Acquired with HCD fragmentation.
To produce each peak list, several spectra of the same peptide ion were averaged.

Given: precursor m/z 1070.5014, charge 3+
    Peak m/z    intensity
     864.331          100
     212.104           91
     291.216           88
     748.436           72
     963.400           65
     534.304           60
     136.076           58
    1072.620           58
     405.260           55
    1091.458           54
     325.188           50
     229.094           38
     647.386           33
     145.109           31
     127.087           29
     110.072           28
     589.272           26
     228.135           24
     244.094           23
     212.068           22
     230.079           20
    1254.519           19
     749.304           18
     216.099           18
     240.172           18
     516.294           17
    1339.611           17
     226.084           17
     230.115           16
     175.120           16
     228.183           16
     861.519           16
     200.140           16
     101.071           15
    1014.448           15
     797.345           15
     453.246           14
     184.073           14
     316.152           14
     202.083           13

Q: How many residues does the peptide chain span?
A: The peptide is 25 residues long.

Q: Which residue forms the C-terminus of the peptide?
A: Lysine, written K.

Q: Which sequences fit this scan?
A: [iTRAQ4plex]-TDNNC[Carbamidomethyl]DVQYSPNLQNDDPNITIENK[iTRAQ4plex]
ID confidence: 99%
Other possibilities: none in contention

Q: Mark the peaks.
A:
864.331  b6
212.104  internal PN
291.216  y1
748.436  y5
963.400  b7
534.304  y3
136.076  imm(Y)
1072.620  y8
405.260  y2
1091.458  b8
325.188  internal PNL
229.094  internal NN
647.386  y4
145.109  tag ion
589.272  b4
228.135  internal VQ
244.094  internal EN
230.079  internal DN
1254.519  b9
749.304  b5
216.099  internal EN-CO
516.294  y3-H2O
226.084  internal EN-H2O
861.519  y6
200.140  internal VQ-CO
101.071  imm(Q)
453.246  internal PNLQ
202.083  internal DN-CO

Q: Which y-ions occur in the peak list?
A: y1, y2, y3, y4, y5, y6 and y8.

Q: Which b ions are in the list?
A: b4, b5, b6, b7, b8 and b9.

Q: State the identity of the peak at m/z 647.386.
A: m/z 647.386: y4, the last 4 residues (IENK), charge 1+.